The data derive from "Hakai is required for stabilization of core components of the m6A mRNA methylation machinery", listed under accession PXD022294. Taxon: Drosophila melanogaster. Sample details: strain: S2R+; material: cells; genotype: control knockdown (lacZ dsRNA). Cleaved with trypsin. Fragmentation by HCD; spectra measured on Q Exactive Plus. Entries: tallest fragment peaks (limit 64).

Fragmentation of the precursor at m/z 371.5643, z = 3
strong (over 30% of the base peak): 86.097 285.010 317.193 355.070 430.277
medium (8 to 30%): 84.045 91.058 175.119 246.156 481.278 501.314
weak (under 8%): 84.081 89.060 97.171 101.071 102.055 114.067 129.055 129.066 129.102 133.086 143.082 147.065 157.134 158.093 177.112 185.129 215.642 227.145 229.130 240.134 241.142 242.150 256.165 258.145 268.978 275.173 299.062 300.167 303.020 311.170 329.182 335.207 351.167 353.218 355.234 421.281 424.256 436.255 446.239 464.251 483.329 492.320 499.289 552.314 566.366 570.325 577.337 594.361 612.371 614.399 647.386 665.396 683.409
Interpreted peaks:
m/z 84.045: imm(E-H2O)
m/z 84.081: imm(K-NH3)
m/z 86.097: imm(L/I)
m/z 101.071: imm(Q)
m/z 102.055: a1
m/z 143.082: AA internal
m/z 157.134: LA-CO internal
m/z 158.093: y1-NH3
m/z 175.119: y1
m/z 177.112: b3-H2O++
m/z 185.129: LA internal
m/z 215.642: y4++
m/z 229.130: y2-NH3
m/z 240.134: b2-H2O
m/z 241.142: b4-H2O++
m/z 242.150: LQ internal
m/z 246.156: y2
m/z 256.165: ALA internal
m/z 258.145: b2
m/z 300.167: y3-NH3
m/z 317.193: y3
m/z 353.218: b3-H2O
m/z 355.234: LQL internal
m/z 430.277: y4
m/z 481.278: b4-H2O
m/z 483.329: KLQL internal
m/z 492.320: y9++
m/z 499.289: b4
m/z 501.314: y5
m/z 594.361: b5-H2O
m/z 612.371: b5
m/z 614.399: y6
m/z 665.396: b6-H2O
m/z 683.409: b6
Best hit: EKLQLALAAR (99%)
Mass error: -0.2 ppm; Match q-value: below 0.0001; Neutral mass: 1111.671 Da; Residues the ladder does not order: L3-Q4